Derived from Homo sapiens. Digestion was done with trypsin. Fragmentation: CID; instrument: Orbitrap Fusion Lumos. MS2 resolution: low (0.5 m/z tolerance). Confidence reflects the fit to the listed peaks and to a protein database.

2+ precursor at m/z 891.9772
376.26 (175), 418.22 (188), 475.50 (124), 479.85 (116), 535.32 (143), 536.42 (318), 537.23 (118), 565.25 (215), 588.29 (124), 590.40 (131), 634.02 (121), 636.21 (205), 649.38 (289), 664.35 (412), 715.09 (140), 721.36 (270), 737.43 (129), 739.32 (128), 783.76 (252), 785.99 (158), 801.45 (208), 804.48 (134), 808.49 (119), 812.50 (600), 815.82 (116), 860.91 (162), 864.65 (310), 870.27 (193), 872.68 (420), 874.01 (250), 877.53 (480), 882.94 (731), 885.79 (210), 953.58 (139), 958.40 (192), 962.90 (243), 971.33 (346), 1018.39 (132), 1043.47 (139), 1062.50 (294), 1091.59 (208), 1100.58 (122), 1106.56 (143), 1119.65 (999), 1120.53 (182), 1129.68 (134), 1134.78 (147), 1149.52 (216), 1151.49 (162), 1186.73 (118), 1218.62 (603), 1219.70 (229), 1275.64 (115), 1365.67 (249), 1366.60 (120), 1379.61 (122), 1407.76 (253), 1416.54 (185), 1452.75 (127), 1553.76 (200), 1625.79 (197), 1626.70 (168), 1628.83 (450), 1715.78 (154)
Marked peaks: 376.26 (y1 +K(+229.16)); 536.42 (y2 +C(+57.02)); 649.38 (y3 +L); 812.50 (y4 +Y); 1062.50 (y6 +SY); 1119.65 (y7 +G); 1218.62 (y8 +V); 1365.67 (y9 +F); 1452.75 (y10 +S); 418.22 (b2 +(+229.16)-TS); 565.25 (b3 +F); 664.35 (b4 +V); 721.36 (b5 +G); 808.49 (b6 +S); 971.33 (b7 +Y); 1407.76 (b10 +YLC(+57.02)); 1106.56 (a8); 1379.61 (a10); 882.94 (precursor-H2O++); 1120.53 (y7 isotope); 1219.70 (y8 isotope); 1366.60 (y9 isotope)
Sequences that fit:
#1 (+229.16)-TSFVGSYYLC(+57.02)K(+229.16) | very strong
PTMs: a TMT 6/10/11-plex tag on the N-terminus, carbamidomethylation on C10 and a TMT 6/10/11-plex tag on K11 | Formula: C77[13C]8H129N15[15N]2O22S | Intensity explained: 47% | From protein: Zinc finger CCCH domain-containing protein 7B (ZC3H7B, Q9UGR2) | Residues: 476-486 | Organism: Homo sapiens | Stretches of unproven order: none